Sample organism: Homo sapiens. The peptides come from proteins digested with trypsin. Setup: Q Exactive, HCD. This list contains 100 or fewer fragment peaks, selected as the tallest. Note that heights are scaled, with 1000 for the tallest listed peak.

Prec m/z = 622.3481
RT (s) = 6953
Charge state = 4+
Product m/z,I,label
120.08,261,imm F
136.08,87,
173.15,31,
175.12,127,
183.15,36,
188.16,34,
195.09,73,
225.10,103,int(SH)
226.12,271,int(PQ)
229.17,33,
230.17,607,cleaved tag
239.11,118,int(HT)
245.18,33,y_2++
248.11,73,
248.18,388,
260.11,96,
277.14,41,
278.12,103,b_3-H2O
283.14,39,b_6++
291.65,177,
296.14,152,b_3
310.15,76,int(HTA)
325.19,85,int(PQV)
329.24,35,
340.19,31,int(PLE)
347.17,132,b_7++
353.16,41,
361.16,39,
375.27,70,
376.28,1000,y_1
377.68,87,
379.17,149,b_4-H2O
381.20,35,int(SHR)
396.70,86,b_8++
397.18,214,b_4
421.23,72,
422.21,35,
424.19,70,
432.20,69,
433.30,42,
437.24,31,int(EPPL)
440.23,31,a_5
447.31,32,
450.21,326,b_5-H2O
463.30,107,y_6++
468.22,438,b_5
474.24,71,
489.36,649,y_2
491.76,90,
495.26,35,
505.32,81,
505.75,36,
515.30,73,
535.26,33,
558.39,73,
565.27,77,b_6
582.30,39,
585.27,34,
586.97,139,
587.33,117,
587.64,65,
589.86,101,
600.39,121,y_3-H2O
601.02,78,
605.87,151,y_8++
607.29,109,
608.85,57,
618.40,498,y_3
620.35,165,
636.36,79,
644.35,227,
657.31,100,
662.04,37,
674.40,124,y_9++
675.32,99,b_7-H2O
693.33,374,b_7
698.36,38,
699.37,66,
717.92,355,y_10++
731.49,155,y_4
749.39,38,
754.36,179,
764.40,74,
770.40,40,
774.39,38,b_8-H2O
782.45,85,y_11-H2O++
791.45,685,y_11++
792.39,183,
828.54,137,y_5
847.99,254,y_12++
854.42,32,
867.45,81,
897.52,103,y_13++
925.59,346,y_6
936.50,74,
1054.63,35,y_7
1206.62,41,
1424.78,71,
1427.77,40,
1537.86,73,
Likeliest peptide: ASHTAPQVLFSHREPPLELK(tmt) (confidence 99%)
Molecular formula: C110[13C]4H181N30[15N]O31 | Mass error: -0.5 ppm | Matched intensity: 65% | Bond coverage: 17 of 19 | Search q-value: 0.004 | From protein: Actin-related protein 2/3 complex subunit 2 (ARPC2, O15144) | Location: 191-210 | Observed mass: 2485.363 Da | Order taken from the database: A1-H3